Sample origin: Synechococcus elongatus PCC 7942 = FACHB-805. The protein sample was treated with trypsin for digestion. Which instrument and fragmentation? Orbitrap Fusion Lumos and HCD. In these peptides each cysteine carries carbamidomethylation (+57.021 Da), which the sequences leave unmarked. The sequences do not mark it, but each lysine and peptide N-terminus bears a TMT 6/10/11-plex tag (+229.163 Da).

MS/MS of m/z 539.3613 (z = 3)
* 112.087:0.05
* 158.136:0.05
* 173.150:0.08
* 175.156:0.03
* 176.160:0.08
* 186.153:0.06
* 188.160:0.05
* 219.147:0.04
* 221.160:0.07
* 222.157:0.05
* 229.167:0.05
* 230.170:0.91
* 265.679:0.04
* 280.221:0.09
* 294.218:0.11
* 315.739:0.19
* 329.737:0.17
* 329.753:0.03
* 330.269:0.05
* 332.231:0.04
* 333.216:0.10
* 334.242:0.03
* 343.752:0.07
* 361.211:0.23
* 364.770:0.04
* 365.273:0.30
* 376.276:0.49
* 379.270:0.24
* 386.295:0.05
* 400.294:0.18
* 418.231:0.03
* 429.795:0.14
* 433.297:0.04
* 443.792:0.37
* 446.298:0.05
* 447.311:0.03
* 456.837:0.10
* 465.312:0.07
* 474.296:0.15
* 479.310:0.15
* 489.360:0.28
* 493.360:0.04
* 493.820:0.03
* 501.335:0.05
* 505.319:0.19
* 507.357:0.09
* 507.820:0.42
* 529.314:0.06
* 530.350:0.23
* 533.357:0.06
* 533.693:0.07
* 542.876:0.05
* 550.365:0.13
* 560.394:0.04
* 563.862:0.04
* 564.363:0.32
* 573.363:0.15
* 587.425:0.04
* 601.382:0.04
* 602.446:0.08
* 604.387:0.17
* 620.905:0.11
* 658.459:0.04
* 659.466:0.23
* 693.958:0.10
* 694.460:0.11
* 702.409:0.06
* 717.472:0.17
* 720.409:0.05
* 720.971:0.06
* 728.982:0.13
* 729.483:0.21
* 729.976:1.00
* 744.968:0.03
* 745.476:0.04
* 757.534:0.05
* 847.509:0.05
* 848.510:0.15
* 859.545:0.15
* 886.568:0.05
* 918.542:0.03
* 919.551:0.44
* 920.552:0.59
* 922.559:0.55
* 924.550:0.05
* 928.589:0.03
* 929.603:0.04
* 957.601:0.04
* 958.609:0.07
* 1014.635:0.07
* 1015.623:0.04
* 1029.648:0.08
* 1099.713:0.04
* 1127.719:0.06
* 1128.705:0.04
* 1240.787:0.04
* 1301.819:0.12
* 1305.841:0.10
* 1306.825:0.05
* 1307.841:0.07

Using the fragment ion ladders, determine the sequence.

The precursor at m/z 539.3613 with charge 3+ has a neutral mass of 1615.062 Da.

Beginning at water plus a proton (19.018), read the y ions from the C-terminus:
y1 376.276: +357.258 = K(+229.16)
y2 489.360: +113.084 = L/I
y3 602.446: +113.086 = L/I
y4 659.466: +57.020 = G
y6 859.545: +200.079 = a gap that may be A + E (this step gives no order)
y7 958.609: +99.064 = V
y8 1029.648: +71.039 = A
Whole peptide (MH+) minus the last y ion: 586.42 = K(+229.16) with the terminal +229.16

b series, read from the N-terminus, beginning at a proton (1.007):
b1 587.425: +586.418 = K(+229.16) with the terminal +229.16
b2 658.459: +71.034 = A
b3 757.534: +99.075 = V
b? 1014.635: +257.101 = a gap that may be A + W, or C(+57.02) + P, or E + Q (this step gives no order)
b? 1127.719: +113.084 = L/I
Step from the final b ion to the whole peptide (MH+ - H2O): 470.34 = a gap that may be K(+229.16) + L/I (this step gives no order)

Together the steps give KAV{200.079}GLLK, with each open stretch written as its mass. Any L could be I.

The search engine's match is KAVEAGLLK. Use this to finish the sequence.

EA accounts for the 200.079 gap (calc. 200.080).
The whole peptide comes to 1615.064 Da, against 1615.062 measured.

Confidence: 0.99
Ion assignments:
y1: 376.276
y2: 489.360
y3: 602.446
y4: 659.466
y6: 859.545
y7: 958.609
y8: 1029.648
b1: 587.425
b1++: 294.218
b2: 658.459
b2++: 329.737
b3: 757.534
b3++: 379.270
b4++: 443.792
b5++: 479.310
b6: 1014.635
b6++: 507.820
b7: 1127.719
b7++: 564.363
b8++: 620.905
a7: 1099.713
prec-H2O+++: 533.357
tag ion: 230.170
prec-H2O+++ isotope: 533.693
b6 isotope: 1015.623
b7 isotope: 1128.705